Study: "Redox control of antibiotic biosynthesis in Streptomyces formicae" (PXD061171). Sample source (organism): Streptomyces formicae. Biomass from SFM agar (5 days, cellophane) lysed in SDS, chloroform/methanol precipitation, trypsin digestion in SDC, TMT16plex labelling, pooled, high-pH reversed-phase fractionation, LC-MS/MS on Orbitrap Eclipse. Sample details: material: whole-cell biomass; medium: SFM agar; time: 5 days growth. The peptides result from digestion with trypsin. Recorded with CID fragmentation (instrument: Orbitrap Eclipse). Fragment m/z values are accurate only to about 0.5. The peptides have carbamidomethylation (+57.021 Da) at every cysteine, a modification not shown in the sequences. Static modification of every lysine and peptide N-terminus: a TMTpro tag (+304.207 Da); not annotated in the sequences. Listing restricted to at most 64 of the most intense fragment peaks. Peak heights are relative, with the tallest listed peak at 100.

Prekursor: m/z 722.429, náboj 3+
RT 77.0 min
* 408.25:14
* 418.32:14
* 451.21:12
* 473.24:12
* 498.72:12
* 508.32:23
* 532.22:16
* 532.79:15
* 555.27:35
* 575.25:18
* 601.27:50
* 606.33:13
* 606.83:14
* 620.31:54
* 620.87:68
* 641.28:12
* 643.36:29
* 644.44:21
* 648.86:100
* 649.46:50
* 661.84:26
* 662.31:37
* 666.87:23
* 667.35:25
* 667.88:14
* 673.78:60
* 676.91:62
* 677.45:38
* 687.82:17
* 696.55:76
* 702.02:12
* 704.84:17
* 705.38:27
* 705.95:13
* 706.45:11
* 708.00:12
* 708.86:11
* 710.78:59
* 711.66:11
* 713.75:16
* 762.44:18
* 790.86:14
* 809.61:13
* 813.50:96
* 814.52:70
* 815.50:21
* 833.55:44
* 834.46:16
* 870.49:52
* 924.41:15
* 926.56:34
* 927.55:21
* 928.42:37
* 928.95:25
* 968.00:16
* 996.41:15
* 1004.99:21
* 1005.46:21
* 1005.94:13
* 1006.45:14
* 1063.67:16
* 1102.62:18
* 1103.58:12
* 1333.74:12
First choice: LAAATTPTAHLGLGLAAVGR
How sure: 99%
Close rivals: none
Modified residues: only the fixed ones; Backbone bonds with an ion: 11 of 19; Protein: L-fuco-beta-pyranose dehydrogenase (KY5_1356c, A0A291Q4I1); Species: Streptomyces formicae
Peak labels:
418.32  b1+
473.24  y5+
532.79  y11++
620.31  b10++
643.36  y7+
667.35  y14++
676.91  b11++
696.55  b12-H2O++
705.38  b12++
762.44  b13++
790.86  b14++
813.50  y9+
833.55  b6+
834.46  b6+ M+1
926.56  y10+
927.55  y10+ M+1
968.00  b18++
996.41  b19++
1063.67  y11+
1102.62  b9+
1103.58  b9+ M+1